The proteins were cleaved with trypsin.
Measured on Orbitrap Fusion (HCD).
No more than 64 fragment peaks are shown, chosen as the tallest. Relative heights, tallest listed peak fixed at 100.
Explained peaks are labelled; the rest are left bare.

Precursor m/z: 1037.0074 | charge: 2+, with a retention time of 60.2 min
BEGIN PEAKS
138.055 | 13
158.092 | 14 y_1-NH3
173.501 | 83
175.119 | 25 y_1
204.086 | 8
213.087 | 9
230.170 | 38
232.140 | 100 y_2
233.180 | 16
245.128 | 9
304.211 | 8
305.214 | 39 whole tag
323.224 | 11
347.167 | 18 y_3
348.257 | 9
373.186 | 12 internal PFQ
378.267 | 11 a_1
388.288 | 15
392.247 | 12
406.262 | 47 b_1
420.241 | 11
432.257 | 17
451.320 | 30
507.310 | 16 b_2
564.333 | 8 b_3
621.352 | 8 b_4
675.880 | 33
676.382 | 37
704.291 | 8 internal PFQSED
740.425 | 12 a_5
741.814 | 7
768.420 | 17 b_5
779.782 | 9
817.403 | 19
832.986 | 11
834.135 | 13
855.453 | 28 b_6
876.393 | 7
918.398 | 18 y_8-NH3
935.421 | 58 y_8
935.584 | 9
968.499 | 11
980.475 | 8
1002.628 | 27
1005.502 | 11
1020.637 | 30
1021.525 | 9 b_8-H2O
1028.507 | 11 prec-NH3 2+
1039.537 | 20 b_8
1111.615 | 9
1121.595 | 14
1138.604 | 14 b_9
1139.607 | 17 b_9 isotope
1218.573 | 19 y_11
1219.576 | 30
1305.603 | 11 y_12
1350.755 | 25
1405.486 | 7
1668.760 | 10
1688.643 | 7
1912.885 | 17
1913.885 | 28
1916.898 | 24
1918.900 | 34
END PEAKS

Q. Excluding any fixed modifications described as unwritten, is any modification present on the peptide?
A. Modified: yes (a TMTpro tag on the N-terminus).

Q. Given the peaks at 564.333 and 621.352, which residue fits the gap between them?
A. The match is glycine (G): gap 57.019, residue mass 57.021.

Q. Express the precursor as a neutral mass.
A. The expression (m/z − 1.00728) × 2 evaluates to 2072.000 Da.

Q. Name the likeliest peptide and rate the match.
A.
  (+304.21)-TTGGFSPSVPFQSEDGR [highly likely]

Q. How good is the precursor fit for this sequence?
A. The expected m/z is 1037.0140, making the error -6.4 ppm.

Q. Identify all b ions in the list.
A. b1, b2, b3, b4, b5, b6, b8 and b9.

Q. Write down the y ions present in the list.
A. y1, y2, y3, y8, y11 and y12.